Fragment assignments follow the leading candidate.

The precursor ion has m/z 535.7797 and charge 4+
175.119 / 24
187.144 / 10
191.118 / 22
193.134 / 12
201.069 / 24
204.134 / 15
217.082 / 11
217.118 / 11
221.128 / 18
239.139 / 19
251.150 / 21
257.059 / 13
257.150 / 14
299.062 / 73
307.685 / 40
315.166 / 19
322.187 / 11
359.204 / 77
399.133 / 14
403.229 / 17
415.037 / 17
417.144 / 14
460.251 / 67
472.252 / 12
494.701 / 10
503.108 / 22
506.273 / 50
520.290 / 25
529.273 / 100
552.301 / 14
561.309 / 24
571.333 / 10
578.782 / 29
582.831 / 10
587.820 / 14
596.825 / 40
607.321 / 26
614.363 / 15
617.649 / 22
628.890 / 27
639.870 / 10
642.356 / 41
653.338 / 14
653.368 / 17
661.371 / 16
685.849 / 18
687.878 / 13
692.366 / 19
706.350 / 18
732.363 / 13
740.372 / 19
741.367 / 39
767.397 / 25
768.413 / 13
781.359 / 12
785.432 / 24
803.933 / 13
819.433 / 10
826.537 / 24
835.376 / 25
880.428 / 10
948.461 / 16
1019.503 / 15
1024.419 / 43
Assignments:
204.13 y2 +GK
403.23 y4 +AQ
460.25 y5 +G
607.32 y6 +F
835.38 y7 +C[Nethylmaleimide]
948.46 y8 +I
1019.50 y9 +A
578.78 y10++ +H
685.85 y12++ +TL
472.25 b4
529.27 b5 +G
642.36 b6 +L
561.31 b10++
596.83 b11++ +A
653.37 b12++ +I
767.40 b13++ +C[Nethylmaleimide]
315.17 y3-NH3
741.37 y13-NH3++
552.30 b10-H2O++
587.82 b11-H2O++
614.36 a6
322.19 internal LHA
Peptide: TRVDGLQTLHAIC[Nethylmaleimide]FGAQGK
Chance of being right: 99%
Modifications: N-ethylmaleimide on C13 | Molecular formula: C93H150N28O28S | Calculated monoisotopic mass: 2139.0895 Da | Explained intensity: 40% | Protein: Protein DEK (Dek, Q8T0D3) | Location: 240-258
Probably mixed in: C[Nethylmaleimide]TSFFPSR (2+), giving y1 175.12, y3 359.20, b3 417.14, y4 506.27, y5 653.34, y6 740.37

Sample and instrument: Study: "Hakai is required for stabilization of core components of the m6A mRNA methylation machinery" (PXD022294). Species of origin: Drosophila melanogaster. Sample conditions: strain: S2R+; material: cells; genotype: control knockdown (lacZ dsRNA). The protease used was trypsin. The instrument in this experiment was Q Exactive Plus; ions were fragmented by HCD.